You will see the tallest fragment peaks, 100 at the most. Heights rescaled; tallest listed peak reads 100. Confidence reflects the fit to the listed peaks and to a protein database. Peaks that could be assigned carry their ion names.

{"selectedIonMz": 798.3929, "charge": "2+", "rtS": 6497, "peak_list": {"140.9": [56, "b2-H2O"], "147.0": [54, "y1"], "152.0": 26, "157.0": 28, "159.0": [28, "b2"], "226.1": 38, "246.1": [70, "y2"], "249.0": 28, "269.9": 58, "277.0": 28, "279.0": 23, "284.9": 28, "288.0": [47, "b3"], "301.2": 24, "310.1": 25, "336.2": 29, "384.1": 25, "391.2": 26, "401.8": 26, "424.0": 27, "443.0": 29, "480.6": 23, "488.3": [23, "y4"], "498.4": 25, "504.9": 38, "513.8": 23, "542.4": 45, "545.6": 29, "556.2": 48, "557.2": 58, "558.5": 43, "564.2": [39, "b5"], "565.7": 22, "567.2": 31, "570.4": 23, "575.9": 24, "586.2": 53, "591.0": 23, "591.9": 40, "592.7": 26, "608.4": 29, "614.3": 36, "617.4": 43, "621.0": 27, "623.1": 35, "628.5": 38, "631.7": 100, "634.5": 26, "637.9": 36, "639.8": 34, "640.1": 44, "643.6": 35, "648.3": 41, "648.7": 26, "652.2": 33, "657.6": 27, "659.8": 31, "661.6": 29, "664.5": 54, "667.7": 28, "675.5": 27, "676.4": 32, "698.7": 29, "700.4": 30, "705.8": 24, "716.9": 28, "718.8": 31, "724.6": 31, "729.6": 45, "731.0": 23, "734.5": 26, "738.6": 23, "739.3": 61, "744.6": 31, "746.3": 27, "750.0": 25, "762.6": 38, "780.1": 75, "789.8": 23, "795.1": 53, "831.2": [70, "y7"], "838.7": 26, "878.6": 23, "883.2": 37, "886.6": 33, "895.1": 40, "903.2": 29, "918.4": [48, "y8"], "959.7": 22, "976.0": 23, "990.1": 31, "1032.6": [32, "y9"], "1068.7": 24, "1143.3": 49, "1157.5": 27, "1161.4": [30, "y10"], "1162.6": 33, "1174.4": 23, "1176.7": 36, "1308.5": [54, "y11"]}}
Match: GTEFENSTLEEIVK 99%
Mods: none
Bonds covered: 9 of 13
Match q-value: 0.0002
Protein match: Superoxide dismutase (sodA, Q0KE13)
Residues: 45-58
Taxon: Cupriavidus necator
Neutral mass: 1594.771 Da
Stretches of unproven order: G1-T2, T8-E10, E11-I12

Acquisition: The biological material was derived from Cupriavidus necator H16. The protease used was trypsin. The mass spectrometer was Orbitrap Fusion Lumos. Fragments were measured at unit resolution, so match them within 0.5 m/z.